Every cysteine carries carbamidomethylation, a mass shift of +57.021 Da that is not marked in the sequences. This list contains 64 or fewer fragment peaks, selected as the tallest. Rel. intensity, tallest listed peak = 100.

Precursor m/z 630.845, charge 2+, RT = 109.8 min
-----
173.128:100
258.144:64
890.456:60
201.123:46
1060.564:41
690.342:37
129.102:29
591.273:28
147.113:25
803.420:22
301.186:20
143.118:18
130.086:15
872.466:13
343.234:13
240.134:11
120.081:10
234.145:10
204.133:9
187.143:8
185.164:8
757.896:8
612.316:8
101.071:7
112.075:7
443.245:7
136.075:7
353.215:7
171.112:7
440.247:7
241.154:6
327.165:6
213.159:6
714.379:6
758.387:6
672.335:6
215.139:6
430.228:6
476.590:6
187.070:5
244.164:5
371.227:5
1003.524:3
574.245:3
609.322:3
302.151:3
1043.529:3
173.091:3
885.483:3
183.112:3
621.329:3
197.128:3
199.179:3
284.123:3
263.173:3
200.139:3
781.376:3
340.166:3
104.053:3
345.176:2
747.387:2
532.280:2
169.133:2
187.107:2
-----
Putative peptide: SLGLSLVNNESK - very strong, 99%
Modified residues: none | Molecular formula: C53H93N15O20 | Monoisotopic mass: 1259.6721 Da | Explained intensity: 74% | Bond coverage: 8 of 11 | Protein: Intermembrane lipid transfer protein VPS13C (VPS13C, Q709C8) | Position in protein: 3093-3104 | Organism: Homo sapiens | Measured neutral mass: 1259.675 Da
Peak annotations:
129.102: y1-H2O
130.086: y1-NH3
143.118: LG-CO internal
147.113: y1
171.112: LG internal
173.128: a2
183.112: b2-H2O
185.164: LV-CO internal
201.123: b2
213.159: LV internal
234.145: y2
240.134: b3-H2O
258.144: b3
343.234: a4
345.176: y3-H2O
353.215: b4-H2O
371.227: b4
440.247: b5-H2O
574.245: y5-NH3
591.273: y5
672.335: y6-H2O
690.342: y6
803.420: y7
890.456: y8
1043.529: y10-NH3
1060.564: y10

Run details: The sample material stems from Homo sapiens. Experimental condition: material: colorectal tissue, microdissected cells (FFPE); clinical group: adenoma. Fragmentation used: HCD.